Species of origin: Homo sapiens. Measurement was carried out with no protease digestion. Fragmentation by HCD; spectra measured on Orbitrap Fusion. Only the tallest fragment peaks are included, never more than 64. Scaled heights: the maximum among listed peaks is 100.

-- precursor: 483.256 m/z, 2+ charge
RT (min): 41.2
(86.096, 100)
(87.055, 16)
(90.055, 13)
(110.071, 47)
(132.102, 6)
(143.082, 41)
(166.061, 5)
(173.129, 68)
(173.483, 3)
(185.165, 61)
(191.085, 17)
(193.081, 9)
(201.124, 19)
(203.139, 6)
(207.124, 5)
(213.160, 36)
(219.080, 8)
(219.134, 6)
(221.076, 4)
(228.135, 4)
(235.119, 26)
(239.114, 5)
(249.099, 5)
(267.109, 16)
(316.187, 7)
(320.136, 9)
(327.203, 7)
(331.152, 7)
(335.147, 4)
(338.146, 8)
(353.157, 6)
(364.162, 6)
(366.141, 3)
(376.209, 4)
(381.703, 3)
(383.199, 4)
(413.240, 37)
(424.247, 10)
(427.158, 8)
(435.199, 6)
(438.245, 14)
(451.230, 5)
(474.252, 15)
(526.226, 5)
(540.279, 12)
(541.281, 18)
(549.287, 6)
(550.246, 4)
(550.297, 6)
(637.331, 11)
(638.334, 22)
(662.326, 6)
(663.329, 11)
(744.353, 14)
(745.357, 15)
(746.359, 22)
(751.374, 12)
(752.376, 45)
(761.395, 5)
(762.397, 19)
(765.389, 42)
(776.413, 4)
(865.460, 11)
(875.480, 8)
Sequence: SLSQHPPSL - high, 99%
Mods: none; Monoisotopic mass: 964.4978 Da; Share of listed intensity explained: 37%; Backbone bonds with an ion: 6 of 8; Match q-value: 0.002; Protein match: Ribosomal RNA-processing protein 8 (RRP8, O43159); Location: 51-59; Order taken from the database: S1-L2, S3-Q4
Fragment assignments:
132.102 → y1+
219.134 → y2+
316.187 → y3+
413.240 → y4+
550.297 → y5+
765.389 → y7+
383.199 → y7++
201.124 → b2+
173.129 → a2+
474.252 → precursor-H2O++
335.147 → internal SQH-H2O
353.157 → internal SQH
86.096 → Imm-L/I
110.071 → Imm-H
Likely also present: VLNPHEALA [z=2] - y1+ 90.055, y2+ 203.139, b2+ 213.160, b3+ 327.203, y5+ 540.279, y6+ 637.331, y7+ 751.374, b7+ 761.395